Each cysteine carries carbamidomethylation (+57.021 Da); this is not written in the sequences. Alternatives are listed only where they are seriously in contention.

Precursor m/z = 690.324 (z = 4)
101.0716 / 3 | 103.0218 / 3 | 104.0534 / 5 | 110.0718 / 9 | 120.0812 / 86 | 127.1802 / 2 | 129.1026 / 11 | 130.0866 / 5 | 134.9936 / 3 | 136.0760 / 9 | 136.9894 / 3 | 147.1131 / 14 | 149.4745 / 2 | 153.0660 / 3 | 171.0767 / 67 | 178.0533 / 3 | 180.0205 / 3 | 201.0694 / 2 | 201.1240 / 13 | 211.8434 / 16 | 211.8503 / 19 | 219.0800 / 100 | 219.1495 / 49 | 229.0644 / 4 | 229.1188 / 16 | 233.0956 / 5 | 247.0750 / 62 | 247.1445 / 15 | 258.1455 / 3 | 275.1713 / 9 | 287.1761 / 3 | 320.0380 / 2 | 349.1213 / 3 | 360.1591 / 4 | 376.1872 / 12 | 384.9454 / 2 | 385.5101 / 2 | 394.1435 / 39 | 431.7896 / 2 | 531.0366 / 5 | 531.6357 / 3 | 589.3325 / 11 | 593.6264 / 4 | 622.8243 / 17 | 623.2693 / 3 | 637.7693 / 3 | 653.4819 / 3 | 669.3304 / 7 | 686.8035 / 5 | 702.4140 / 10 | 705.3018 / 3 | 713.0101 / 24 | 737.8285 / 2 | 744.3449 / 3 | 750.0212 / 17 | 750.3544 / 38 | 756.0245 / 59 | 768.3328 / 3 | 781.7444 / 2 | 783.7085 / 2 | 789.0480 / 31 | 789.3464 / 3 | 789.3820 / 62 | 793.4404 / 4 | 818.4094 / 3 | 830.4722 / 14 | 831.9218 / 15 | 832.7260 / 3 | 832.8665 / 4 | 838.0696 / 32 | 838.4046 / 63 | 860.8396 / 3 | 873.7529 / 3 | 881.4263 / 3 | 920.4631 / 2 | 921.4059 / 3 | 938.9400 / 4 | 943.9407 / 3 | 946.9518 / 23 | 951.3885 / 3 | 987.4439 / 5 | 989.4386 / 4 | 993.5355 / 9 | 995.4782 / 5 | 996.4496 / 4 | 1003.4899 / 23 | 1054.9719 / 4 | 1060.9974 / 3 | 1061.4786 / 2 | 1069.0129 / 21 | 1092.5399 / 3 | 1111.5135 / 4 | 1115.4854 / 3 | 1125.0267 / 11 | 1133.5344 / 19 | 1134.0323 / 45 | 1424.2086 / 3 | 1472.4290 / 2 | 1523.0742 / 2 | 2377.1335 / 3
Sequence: DMFVEMLDDFRDNHYQINSIQK
How sure: 99%
Modifications: none
Elemental formula: C120H180N32O39S2
Intensity explained: 75%
Bond coverage: 14 of 21
Source protein: Zinc finger and BTB domain-containing protein 1 (ZBTB1, Q9Y2K1)
Taxon: Homo sapiens
Measured neutral mass: 2757.267 Da
Peaks accounted for:
imm(Q): 101.07
imm(M): 104.05
imm(H): 110.07
imm(F): 120.08
y1-H2O: 129.10
y1-NH3: 130.09
imm(Y): 136.08
y1: 147.11
int. SI: 201.12
a2: 219.08
int. FV-CO: 219.15
b2-H2O: 229.06
int. VE: 229.12
b2: 247.08
int. FV: 247.14
y2-NH3: 258.15
y2: 275.17
int. VEM: 360.16
int. FVE: 376.19
b3: 394.14
y5: 589.33
y10^2: 622.82
y16^3: 669.33
y6: 702.41
y17^3: 713.01
y18^3: 756.02
y19^3: 789.05
y19^3 iso1: 789.38
y7: 830.47
y13^2: 831.92
y20^3: 838.07
y20^3 iso1: 838.40
y15^2: 946.95
y8: 993.54
y16^2: 1003.49
y17^2: 1069.01
y18-NH3^2: 1125.03
y18^2: 1133.53
y18^2 iso1: 1134.03

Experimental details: Taxonomy: Homo sapiens. Experimental condition: strain: U2OS; material: cells; method: Q Exactive HF; fraction: F5. The protein sample was treated with trypsin for digestion. Fragmentation used: HCD.